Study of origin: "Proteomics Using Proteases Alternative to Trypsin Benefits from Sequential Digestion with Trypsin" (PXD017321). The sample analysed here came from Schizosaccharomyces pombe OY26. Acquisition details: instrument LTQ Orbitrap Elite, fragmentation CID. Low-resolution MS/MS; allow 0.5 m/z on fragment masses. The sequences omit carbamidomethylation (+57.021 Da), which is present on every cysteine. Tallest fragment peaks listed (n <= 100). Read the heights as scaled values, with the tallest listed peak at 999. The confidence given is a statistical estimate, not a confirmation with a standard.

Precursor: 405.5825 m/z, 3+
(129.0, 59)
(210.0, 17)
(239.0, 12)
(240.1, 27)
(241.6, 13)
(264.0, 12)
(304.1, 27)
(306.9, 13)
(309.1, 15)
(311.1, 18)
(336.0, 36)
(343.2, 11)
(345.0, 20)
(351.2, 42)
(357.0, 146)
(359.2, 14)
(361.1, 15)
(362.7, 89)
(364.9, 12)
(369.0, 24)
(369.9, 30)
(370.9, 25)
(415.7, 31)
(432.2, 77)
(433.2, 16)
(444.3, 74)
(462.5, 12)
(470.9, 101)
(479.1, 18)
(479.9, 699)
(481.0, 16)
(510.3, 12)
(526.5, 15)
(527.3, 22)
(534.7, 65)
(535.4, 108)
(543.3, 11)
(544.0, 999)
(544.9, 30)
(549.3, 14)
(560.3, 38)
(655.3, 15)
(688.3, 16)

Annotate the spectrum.
y2: 304.1
y3: 432.2
y4: 560.3
y5^2: 345.0
y7^2: 444.3
y8^2: 479.9
y9^2: 544.0
y9^3: 362.7
b2^2: 129.0
b5: 527.3
y8-H2O^2: 470.9
b2-NH3: 240.1
y9-H2O^3 or b9^3: 357.0
y3 M+1: 433.2

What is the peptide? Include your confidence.
#1 KKAAQQKKRE (0.99)